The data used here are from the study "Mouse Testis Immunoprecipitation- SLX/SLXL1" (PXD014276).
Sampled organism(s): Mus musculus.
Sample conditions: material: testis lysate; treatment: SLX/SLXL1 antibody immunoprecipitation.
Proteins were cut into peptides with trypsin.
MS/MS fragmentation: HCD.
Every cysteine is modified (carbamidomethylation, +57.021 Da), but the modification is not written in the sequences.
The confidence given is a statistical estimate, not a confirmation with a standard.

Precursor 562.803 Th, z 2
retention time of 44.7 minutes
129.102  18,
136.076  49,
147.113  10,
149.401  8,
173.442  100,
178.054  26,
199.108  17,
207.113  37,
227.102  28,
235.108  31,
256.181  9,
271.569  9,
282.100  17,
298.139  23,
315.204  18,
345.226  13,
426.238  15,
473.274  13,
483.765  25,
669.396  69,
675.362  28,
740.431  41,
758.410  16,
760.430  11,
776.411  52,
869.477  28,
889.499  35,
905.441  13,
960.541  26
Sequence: ASPEAPVASPAK, 99%
Modifications: none; Molecular formula: C49H81N13O17; Share of listed intensity explained: 33%; Protein match: PDZ domain-containing protein 2 (Pdzd2, E9Q1M1); Protein positions: 1844-1855; Taxon: Mus musculus; Observed mass: 1123.591 Da; Residues the ladder does not order: A1-S2, P6-V7, A8-S9, P10-A11
Peaks accounted for:
y1-H2O: 129.102
y1: 147.113
PEA internal: 298.139
y3: 315.204
y9-H2O^2: 426.238
y5: 473.274
y10^2: 483.765
y7: 669.396
y8: 740.431
y9: 869.477